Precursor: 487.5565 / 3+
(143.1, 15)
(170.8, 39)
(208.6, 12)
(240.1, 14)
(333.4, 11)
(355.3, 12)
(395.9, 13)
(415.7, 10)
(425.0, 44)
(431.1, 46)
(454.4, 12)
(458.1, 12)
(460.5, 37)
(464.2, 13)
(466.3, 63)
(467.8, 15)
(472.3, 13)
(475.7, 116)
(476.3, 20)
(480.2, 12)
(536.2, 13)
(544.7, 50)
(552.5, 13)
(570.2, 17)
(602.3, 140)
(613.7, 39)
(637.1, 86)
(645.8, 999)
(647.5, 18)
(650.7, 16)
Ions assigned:
ion	m/z
y10 3+	431.1
y8 2+	544.7
y9 2+	602.3
y10-H2O 2+ or y10-NH3 2+	637.1
y10 2+	645.8
Suggested sequence: GLSDEETRNHM(+15.99)R - very strong, 99%
Mods: oxidation on M11 | Formula: C56H93N21O23S | Calculated mass: 1459.6474 Da | Precursor error: +0.2 ppm | Matched intensity: 69% | Bonds covered: 3 of 11 | Protein: Uncharacterized protein (UPF0371 family) (C8U37_1271, A0A2T5I9Z1) | Position in protein: 318-329 | Taxon: Trichococcus patagoniensis | Observed mass: 1459.648 Da

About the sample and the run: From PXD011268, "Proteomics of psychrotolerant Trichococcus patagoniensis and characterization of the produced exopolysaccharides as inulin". The specimen is from Trichococcus patagoniensis. Sample details: strain: DSM 18806T; material: cells; treatment: growth at 30 °C; extract: French press lysate, in-gel tryptic digest; fraction: gel slice b. The peptides come from proteins digested with trypsin. The mass spectrometer used was LTQ Orbitrap, with CID as the fragmentation method. Fragment masses are of low resolution, good to about 0.5 m/z.